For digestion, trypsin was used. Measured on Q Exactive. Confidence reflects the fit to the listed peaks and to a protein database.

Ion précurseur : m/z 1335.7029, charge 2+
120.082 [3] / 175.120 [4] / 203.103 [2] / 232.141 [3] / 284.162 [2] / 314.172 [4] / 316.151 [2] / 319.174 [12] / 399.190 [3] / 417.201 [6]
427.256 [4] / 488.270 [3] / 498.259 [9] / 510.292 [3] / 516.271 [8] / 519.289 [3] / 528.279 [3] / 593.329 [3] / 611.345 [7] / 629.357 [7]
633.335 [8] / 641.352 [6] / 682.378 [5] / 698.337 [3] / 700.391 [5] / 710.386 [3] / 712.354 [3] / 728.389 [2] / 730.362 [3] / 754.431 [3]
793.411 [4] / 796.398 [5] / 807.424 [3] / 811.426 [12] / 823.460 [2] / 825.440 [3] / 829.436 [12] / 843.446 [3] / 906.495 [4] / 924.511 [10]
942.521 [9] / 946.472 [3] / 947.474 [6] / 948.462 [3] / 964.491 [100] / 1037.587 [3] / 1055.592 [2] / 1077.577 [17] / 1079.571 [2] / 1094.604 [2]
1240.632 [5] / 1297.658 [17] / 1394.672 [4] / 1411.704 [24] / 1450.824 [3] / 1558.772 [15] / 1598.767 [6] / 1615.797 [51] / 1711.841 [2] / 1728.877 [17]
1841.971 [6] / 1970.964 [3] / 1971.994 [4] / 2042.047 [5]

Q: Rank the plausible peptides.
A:
  TTVDVIAELLGFNGYIPAYNTVSGR (confidence 0.99)

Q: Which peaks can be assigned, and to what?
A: 120.08 = imm F | 175.12 = y1+ | 203.10 = b2+ | 232.14 = y2+ | 284.16 = b3-H2O+ | 314.17 = internal VDV | 316.15 = internal TVD | 319.17 = y3+ | 399.19 = b4-H2O+ | 417.20 = b4+ | 427.26 = internal VDVI | 498.26 = b5-H2O+ | 516.27 = b5+ | 519.29 = y5+ | 611.35 = b6-H2O+ | 629.36 = b6+ | 633.34 = y6+ | 682.38 = b7-H2O+ | 700.39 = b7+ | 796.40 = y7+ | 811.43 = b8-H2O+ | 829.44 = b8+ | 924.51 = b9-H2O+ | 942.52 = b9+ | 946.47 = y9-H2O+ | 947.47 = y9-NH3+ | 964.49 = y9+ | 1037.59 = b10-H2O+ | 1055.59 = b10+ | 1077.58 = y10+ | 1094.60 = b11-H2O+ | 1240.63 = y11+ | 1297.66 = y12+ | 1394.67 = y13-NH3+ | 1411.70 = y13+ | 1558.77 = y14+ | 1598.77 = y15-NH3+ | 1615.80 = y15+ | 1711.84 = y16-NH3+ | 1728.88 = y16+ | 1841.97 = y17+ | 2042.05 = y19+

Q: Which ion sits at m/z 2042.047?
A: m/z 2042.047 is y19+: the last 19 residues (AELLGFNGYIPAYNTVSGR), charge 1+.

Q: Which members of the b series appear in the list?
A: b2, b4, b5, b6, b7, b8, b9 and b10.

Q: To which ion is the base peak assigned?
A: Identity of m/z 964.491: y9+ - the last 9 residues (PAYNTVSGR), charge 1+.

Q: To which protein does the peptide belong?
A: GDSL esterase/lipase At1g29670 (At1g29670, Q9C7N4), residues 76 to 100; it is shared, with other genes numbering 2.